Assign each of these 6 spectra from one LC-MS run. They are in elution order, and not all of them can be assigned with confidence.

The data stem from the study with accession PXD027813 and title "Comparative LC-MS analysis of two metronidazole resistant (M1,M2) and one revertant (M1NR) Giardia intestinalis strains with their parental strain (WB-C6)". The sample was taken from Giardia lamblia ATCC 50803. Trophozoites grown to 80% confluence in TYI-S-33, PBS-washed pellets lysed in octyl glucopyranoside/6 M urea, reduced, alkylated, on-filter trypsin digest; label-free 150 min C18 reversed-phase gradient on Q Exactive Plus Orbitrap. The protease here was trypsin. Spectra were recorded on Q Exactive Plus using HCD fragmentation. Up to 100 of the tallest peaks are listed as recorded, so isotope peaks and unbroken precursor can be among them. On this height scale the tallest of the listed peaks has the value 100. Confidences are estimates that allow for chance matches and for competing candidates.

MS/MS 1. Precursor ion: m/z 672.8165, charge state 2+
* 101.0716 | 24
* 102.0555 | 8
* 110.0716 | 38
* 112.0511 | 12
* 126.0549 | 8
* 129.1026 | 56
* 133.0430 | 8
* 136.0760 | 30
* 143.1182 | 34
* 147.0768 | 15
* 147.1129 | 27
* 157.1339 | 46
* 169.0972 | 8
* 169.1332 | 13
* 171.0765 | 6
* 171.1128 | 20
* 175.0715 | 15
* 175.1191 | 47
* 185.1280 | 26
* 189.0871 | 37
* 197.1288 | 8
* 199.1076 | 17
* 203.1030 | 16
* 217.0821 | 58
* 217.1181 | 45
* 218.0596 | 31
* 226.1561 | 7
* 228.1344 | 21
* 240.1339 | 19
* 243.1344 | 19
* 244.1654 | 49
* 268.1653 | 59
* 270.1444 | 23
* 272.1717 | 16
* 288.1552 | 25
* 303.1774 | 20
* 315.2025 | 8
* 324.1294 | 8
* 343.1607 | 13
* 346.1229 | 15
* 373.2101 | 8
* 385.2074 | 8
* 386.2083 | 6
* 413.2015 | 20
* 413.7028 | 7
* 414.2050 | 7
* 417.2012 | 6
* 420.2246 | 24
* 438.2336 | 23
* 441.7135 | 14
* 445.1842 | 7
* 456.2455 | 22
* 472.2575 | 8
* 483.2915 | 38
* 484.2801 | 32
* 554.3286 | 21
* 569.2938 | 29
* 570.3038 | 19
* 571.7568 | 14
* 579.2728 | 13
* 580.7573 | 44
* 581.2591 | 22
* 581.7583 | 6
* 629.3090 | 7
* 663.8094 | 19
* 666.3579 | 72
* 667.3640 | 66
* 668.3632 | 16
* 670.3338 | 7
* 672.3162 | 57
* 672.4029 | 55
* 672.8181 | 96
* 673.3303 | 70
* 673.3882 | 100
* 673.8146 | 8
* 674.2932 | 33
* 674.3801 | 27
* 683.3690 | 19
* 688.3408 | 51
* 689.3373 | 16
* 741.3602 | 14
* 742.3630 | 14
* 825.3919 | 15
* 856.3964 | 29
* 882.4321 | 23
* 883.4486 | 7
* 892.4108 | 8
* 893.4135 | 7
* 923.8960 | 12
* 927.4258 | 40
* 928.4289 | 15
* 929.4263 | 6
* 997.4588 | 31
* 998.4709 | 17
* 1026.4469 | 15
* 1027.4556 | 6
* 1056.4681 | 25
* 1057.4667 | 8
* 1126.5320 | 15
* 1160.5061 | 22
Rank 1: SSLEADATHEQR selected as M+1, 99%
Formula: C53H86N18O23; Calculated monoisotopic mass: 1342.6113 Da; Order taken from the database: T8-E10
Peak assignments: 101.0716 -> immonium Q, 102.0555 -> immonium E, 110.0716 -> immonium H, 147.0768 -> a2, 175.0715 -> b2, 175.1191 -> y1, 270.1444 -> b3-H2O, 288.1552 -> b3, 303.1774 -> y2, 417.2012 -> b4, 670.3338 -> y5, 672.3162 -> precursor^2, 672.8181 -> precursor^2 M+1, 741.3602 -> y6, 742.3630 -> y6 M+1, 856.3964 -> y7, 927.4258 -> y8, 928.4289 -> y8 M+1, 929.4263 -> y8 M+2, 1056.4681 -> y9, 1057.4667 -> y9 M+1

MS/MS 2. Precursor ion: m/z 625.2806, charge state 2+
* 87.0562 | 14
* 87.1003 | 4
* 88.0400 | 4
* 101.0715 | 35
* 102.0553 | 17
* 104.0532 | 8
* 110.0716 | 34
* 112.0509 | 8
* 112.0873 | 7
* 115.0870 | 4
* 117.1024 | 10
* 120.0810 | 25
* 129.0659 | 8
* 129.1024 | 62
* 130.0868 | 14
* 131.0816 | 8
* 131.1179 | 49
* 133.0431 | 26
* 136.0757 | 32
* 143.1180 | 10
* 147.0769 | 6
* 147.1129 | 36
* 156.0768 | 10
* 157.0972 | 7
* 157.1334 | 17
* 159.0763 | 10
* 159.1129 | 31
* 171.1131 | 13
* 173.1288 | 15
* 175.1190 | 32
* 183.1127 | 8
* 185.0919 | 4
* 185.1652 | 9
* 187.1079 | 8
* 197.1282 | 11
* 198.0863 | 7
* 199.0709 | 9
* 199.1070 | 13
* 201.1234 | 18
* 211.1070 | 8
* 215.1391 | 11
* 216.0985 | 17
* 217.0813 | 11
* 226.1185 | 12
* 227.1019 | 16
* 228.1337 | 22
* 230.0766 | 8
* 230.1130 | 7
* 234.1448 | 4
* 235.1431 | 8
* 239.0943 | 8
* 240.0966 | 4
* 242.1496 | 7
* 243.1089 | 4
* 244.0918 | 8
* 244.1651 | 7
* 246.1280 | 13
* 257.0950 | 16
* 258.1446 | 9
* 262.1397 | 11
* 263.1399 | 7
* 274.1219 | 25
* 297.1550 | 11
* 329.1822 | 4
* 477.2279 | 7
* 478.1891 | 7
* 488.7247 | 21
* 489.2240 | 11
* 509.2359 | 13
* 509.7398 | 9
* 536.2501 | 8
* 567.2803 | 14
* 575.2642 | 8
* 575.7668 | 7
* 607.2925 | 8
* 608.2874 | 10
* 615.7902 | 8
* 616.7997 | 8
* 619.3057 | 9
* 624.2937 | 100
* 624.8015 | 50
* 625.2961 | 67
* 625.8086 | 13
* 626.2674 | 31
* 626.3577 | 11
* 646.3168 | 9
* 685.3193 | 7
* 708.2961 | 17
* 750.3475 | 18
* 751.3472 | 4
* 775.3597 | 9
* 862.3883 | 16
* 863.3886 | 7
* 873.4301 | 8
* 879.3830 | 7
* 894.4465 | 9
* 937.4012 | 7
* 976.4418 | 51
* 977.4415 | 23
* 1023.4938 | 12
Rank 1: LC[Carbamidomethyl]PEMGASQEK, 99%
Formula: C50H84N14O19S2; Calculated monoisotopic mass: 1248.5479 Da; Order taken from the database: L1-C2, G6-E10
Peak assignments: 101.0715 -> immonium Q, 102.0553 -> immonium E, 104.0532 -> immonium M, 129.1024 -> y1-H2O, 130.0868 -> y1-NH3, 133.0431 -> immonium C(cam), 147.1129 -> y1, 246.1280 -> a2, 258.1446 -> y2-H2O, 274.1219 -> b2, 488.7247 -> y9^2, 489.2240 -> y9^2 M+1, 619.3057 -> y6, 750.3475 -> y7, 751.3472 -> y7 M+1, 879.3830 -> y8, 976.4418 -> y9, 977.4415 -> y9 M+1

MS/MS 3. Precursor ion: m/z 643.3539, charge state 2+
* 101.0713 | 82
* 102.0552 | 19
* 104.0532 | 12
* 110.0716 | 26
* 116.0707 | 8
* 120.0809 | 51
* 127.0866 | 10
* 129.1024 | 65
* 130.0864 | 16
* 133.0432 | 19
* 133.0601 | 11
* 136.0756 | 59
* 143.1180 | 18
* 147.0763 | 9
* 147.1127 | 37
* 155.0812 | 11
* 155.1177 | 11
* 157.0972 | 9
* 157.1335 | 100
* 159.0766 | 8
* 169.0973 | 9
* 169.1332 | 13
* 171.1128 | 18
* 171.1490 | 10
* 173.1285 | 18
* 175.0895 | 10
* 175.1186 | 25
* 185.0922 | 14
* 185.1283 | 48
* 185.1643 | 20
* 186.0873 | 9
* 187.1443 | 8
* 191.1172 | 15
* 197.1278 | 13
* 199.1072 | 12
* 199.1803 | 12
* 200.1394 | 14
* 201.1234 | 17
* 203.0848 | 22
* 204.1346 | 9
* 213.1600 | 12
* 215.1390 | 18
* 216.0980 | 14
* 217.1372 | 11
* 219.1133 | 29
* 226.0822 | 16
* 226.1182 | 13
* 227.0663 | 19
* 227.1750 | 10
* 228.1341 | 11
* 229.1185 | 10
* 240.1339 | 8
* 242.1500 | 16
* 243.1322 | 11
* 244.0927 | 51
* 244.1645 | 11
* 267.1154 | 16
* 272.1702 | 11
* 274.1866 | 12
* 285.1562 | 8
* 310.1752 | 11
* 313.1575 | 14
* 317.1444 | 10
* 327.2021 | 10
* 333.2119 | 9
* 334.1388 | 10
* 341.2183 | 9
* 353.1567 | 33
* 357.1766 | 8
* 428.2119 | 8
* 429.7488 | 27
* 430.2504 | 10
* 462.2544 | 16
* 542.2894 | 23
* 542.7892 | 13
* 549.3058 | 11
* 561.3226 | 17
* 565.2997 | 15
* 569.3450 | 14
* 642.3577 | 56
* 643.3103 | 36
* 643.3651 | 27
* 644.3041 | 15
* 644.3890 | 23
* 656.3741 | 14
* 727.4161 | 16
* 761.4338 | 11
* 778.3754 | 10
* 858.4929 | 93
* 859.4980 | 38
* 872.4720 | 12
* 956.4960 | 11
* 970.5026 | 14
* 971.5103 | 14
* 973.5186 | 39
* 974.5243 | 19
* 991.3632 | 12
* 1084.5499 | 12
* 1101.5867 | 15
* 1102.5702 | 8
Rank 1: ALQDPSLVESVK, 99%
Formula: C56H96N14O20; Calculated monoisotopic mass: 1284.6925 Da; Order taken from the database: A1-L2, S6-L7, S10-V11
Peak assignments: 101.0713 -> immonium Q, 102.0552 -> immonium E, 129.1024 -> y1-H2O, 130.0864 -> y1-NH3, 147.1127 -> y1, 157.1335 -> a2, 185.1283 -> b2, 333.2119 -> y3, 357.1766 -> internal LQD, 428.2119 -> b4, 429.7488 -> y8^2, 430.2504 -> y8^2 M+1, 462.2544 -> y4, 542.2894 -> y10-H2O^2, 542.7892 -> y10-H2O^2 M+1, 561.3226 -> y5, 761.4338 -> y7, 858.4929 -> y8, 859.4980 -> y8 M+1, 956.4960 -> y9-NH3, 973.5186 -> y9, 974.5243 -> y9 M+1, 1084.5499 -> y10-NH3, 1101.5867 -> y10

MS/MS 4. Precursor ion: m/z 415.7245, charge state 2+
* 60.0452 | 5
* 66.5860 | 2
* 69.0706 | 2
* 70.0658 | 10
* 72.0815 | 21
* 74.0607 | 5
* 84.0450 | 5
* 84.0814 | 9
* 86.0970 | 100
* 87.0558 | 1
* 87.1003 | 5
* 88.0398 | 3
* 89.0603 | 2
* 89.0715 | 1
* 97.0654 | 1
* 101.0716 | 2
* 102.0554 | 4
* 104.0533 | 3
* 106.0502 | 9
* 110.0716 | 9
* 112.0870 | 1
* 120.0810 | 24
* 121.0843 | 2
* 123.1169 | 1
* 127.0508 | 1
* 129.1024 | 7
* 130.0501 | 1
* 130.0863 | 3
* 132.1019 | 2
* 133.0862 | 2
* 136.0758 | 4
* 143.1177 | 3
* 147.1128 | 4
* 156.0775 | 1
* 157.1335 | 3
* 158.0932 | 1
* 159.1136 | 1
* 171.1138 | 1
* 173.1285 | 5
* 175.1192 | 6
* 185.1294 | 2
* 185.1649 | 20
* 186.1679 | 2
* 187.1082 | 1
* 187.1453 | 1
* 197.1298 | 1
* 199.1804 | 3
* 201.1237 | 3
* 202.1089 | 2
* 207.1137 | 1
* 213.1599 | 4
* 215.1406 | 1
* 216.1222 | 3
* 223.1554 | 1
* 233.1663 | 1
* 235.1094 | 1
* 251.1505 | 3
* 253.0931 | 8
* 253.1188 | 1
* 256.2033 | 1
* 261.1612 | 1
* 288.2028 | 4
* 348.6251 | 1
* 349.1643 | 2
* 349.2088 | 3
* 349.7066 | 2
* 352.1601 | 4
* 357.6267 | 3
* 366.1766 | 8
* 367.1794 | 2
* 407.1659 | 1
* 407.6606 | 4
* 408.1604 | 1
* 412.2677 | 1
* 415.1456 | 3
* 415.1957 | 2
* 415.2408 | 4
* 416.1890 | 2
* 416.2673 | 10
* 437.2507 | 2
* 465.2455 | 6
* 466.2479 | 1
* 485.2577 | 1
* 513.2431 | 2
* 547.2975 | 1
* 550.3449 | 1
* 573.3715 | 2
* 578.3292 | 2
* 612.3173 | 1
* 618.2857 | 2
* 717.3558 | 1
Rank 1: LVDHLFS, 50%
Peak assignments: 60.0452 -> immonium S, 72.0815 -> immonium V, 86.0970 -> immonium L/I, 87.1003 -> immonium L/I M+1, 88.0398 -> y1-H2O, 106.0502 -> y1, 110.0716 -> immonium H, 120.0810 -> immonium F, 121.0843 -> immonium F M+1, 185.1649 -> a2, 186.1679 -> a2 M+1, 213.1599 -> b2, 223.1554 -> internal HL-CO, 233.1663 -> internal LF-CO, 235.1094 -> y2-H2O, 251.1505 -> internal HL, 253.0931 -> internal DH, 253.1188 -> y2, 261.1612 -> internal LF, 352.1601 -> internal VDH, 366.1766 -> internal DHL, 367.1794 -> internal DHL M+1, 437.2507 -> a4, 465.2455 -> b4, 466.2479 -> b4 M+1, 513.2431 -> internal DHLF, 578.3292 -> b5, 618.2857 -> y5, 717.3558 -> y6

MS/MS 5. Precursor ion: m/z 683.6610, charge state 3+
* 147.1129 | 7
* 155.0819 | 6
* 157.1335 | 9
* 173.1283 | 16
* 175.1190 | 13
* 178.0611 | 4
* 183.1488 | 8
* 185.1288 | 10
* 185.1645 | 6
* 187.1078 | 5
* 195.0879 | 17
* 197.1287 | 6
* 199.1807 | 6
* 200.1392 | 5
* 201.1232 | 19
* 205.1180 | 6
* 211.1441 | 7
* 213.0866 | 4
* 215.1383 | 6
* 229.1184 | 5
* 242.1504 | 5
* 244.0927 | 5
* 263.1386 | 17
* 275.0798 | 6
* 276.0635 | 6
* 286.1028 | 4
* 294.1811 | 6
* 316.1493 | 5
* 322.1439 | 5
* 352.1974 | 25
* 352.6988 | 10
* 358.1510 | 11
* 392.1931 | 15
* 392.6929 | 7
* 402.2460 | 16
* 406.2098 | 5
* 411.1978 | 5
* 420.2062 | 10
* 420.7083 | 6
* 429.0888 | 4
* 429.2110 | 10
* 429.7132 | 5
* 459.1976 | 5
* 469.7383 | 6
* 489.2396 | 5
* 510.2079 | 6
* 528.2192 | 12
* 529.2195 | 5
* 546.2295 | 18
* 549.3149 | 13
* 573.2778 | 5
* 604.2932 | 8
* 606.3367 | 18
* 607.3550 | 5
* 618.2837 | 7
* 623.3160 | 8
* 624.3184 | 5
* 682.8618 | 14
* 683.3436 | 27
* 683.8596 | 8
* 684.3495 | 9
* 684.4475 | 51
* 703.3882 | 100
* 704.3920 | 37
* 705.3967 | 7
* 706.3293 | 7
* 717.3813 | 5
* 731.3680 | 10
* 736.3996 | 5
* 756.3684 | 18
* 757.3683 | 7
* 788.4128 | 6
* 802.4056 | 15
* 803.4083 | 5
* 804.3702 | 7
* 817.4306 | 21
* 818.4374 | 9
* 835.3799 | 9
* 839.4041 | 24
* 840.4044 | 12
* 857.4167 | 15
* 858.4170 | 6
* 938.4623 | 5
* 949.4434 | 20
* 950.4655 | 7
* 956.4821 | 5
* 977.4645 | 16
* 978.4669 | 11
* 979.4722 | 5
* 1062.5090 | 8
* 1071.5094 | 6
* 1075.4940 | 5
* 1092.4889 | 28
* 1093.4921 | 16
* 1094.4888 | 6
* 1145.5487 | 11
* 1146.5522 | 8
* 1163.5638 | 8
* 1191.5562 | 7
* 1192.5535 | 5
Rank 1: GHYTSPLTVDC[Carbamidomethyl]NPGFGGLR selected as M+1, 99%
Formula: C89H134N26O28S; Calculated monoisotopic mass: 2046.9582 Da; Order taken from the database: G1-H2, G16-L18
Peak assignments: 155.0819 -> internal PG, 173.1283 -> internal TV-CO, 175.1190 -> y1, 183.1488 -> internal PL-CO, 195.0879 -> b2, 197.1287 -> internal LT-H2O, 201.1232 -> internal TV, 211.1441 -> internal PL, 215.1383 -> internal LT, 275.0798 -> internal C[Carbamidomethyl]N, 276.0635 -> internal DC[Carbamidomethyl], 316.1493 -> internal TVD, 322.1439 -> b6^2, 352.1974 -> y7^2, 352.6988 -> y7^2 M+1, 358.1510 -> b3, 402.2460 -> y4, 420.2062 -> b8-H2O^2, 420.7083 -> b8-H2O^2 M+1, 429.2110 -> b8^2, 429.7132 -> b8^2 M+1, 459.1976 -> b4, 469.7383 -> b9-H2O^2, 489.2396 -> y9^2, 528.2192 -> b5-H2O, 529.2195 -> b5-H2O M+1, 546.2295 -> b5, 549.3149 -> y5, 606.3367 -> y6, 703.3882 -> y7, 704.3920 -> y7 M+1, 705.3967 -> y7 M+2, 756.3684 -> b7, 757.3683 -> b7 M+1, 817.4306 -> y8, 818.4374 -> y8 M+1, 839.4041 -> b8-H2O, 840.4044 -> b8-H2O M+1, 857.4167 -> b8, 858.4170 -> b8 M+1, 956.4821 -> b9, 977.4645 -> y9, 978.4669 -> y9 M+1, 979.4722 -> y9 M+2, 1071.5094 -> b10, 1092.4889 -> y10, 1093.4921 -> y10 M+1, 1094.4888 -> y10 M+2, 1191.5562 -> y11, 1192.5535 -> y11 M+1

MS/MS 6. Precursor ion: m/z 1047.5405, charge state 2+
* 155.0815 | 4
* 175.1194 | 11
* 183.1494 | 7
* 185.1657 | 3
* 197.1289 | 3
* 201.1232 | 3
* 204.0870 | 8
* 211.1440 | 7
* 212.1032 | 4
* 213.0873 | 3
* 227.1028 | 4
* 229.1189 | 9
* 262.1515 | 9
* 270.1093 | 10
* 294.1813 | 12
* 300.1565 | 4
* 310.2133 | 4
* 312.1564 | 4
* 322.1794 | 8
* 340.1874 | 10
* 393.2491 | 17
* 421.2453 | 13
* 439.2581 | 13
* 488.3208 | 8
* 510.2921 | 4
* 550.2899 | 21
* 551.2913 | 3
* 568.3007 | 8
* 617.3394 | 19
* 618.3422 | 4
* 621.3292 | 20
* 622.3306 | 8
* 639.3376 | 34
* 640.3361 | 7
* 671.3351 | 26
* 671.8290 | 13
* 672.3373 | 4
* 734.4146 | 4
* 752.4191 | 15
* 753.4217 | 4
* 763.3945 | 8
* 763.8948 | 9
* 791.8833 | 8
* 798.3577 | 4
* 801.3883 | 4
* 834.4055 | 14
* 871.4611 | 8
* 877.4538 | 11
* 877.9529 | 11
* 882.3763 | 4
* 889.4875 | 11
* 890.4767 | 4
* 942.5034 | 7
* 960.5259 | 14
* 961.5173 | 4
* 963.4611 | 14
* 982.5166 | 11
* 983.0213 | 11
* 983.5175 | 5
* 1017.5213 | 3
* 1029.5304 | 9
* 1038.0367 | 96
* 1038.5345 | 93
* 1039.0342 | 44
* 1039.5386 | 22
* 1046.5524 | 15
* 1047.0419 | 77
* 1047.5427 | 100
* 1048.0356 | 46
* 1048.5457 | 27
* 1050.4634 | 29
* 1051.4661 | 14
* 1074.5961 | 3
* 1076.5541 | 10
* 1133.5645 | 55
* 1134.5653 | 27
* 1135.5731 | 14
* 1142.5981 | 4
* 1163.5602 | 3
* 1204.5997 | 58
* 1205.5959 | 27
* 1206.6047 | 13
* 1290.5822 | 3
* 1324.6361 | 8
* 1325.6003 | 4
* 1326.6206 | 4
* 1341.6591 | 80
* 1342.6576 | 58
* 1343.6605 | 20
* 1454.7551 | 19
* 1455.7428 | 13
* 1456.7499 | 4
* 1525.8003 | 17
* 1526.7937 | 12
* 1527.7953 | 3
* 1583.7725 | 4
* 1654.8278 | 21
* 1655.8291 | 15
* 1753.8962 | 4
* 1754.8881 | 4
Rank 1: EPIVEAIHAGLEC[Carbamidomethyl]GEIISR selected as M+1, 80%; alternatively EPLVEAIHAGLEC[Carbamidomethyl]GEIISR selected as M+1, 15%
Peak assignments (first sequence): 175.1194 -> y1, 183.1494 -> internal PI-CO, 201.1232 -> internal IS, 211.1440 -> internal PI, 227.1028 -> b2, 229.1189 -> internal VE, 262.1515 -> y2, 300.1565 -> internal VEA, 310.2133 -> internal PIV, 322.1794 -> b3-H2O, 340.1874 -> b3, 421.2453 -> b4-H2O, 439.2581 -> b4, 488.3208 -> y4, 510.2921 -> internal PIVEA, 550.2899 -> b5-H2O, 551.2913 -> b5-H2O M+1, 568.3007 -> b5, 621.3292 -> b6-H2O, 622.3306 -> b6-H2O M+1, 639.3376 -> b6, 640.3361 -> b6 M+1, 671.3351 -> y12^2, 734.4146 -> b7-H2O, 752.4191 -> b7, 753.4217 -> b7 M+1, 763.3945 -> y14^2, 763.8948 -> y14^2 M+1, 834.4055 -> y7, 871.4611 -> b8-H2O, 877.4538 -> y16^2, 877.9529 -> y16^2 M+1, 889.4875 -> b8, 942.5034 -> b9-H2O, 960.5259 -> b9, 963.4611 -> y8, 982.5166 -> y18^2, 983.0213 -> y18^2 M+1, 983.5175 -> y18^2 M+2, 1038.0367 -> precursor-H2O^2, 1038.5345 -> precursor-H2O^2 M+1, 1039.0342 -> precursor-H2O^2 M+2, 1039.5386 -> precursor-H2O^2 M+3, 1047.0419 -> precursor^2, 1047.5427 -> precursor^2 M+1, 1048.0356 -> precursor^2 M+2, 1048.5457 -> precursor^2 M+3, 1076.5541 -> y9, 1133.5645 -> y10, 1134.5653 -> y10 M+1, 1135.5731 -> y10 M+2, 1204.5997 -> y11, 1205.5959 -> y11 M+1, 1206.6047 -> y11 M+2, 1324.6361 -> y12-NH3, 1341.6591 -> y12, 1342.6576 -> y12 M+1, 1343.6605 -> y12 M+2, 1454.7551 -> y13, 1525.8003 -> y14, 1526.7937 -> y14 M+1, 1527.7953 -> y14 M+2, 1654.8278 -> y15, 1655.8291 -> y15 M+1, 1753.8962 -> y16, 1754.8881 -> y16 M+1